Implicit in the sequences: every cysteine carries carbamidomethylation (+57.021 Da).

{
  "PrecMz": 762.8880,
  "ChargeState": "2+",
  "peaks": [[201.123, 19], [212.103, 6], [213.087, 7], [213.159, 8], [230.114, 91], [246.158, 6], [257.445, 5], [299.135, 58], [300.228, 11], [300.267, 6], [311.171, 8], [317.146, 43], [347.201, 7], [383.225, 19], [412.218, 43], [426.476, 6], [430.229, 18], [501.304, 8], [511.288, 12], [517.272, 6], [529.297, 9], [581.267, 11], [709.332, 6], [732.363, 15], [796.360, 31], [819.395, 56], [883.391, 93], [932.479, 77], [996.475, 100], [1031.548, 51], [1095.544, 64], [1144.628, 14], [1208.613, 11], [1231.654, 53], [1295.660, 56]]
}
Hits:
#1 TQSLVISSQSM(+15.99)TAR [near certain, 99%]
Mods: oxidation on M11
Precursor mass error: +0.1 ppm
Matched intensity: 95%
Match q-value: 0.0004
Protein: D-fructose 1,6-bisphosphatase class 2/sedoheptulose 1,7-bisphosphatase (SYNPCC7002_A1301, B1XLK5)
Precursor neutral mass: 1523.761 Da
Fragment matches:
- 246.16: y2
- 347.20: y3
- 581.27: y5
- 709.33: y6
- 796.36: y7
- 883.39: y8
- 996.48: y9
- 1095.54: y10
- 1208.61: y11
- 1295.66: y12
- 230.11: b2
- 317.15: b3
- 430.23: b4
- 529.30: b5
- 1031.55: b10
- 517.27: y5-64
- 732.36: y7-64
- 819.40: y8-64
- 932.48: y9-64
- 1144.63: y11-64
- 1231.65: y12-64
- 212.10: b2-18
- 213.09: b2-17
- 299.14: b3-18
- 412.22: b4-18
- 511.29: b5-18
- 501.30: a5
- 201.12: int. SL
- 213.16: int. LV

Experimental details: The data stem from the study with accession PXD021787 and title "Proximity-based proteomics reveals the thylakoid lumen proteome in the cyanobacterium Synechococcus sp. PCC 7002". The study covers Synechococcus sp. and Picosynechococcus sp. PCC 7002. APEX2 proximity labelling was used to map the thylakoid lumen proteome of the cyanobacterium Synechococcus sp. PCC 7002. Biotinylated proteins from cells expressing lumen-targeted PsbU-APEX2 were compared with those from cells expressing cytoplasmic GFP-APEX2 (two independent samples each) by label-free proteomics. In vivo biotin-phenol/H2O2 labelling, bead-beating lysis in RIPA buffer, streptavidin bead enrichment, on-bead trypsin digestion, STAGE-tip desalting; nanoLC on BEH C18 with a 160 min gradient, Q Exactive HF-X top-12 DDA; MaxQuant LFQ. Experimental condition: strain: PCC 7002; material: cells; medium: A+ medium, 37 °C, continuous light; treatment: biotin-phenol 2.5 mM 30 min then H2O2 10 mM 1 min (APEX2 labelling); extract: streptavidin enrichment of biotinylated proteins, on-bead trypsin digest. Enzyme used for proteolysis: trypsin. Instrument: Q Exactive HF-X. These are deconvoluted peaks, so an ion of higher charge, the precursor included, can appear at its 1+ m/z.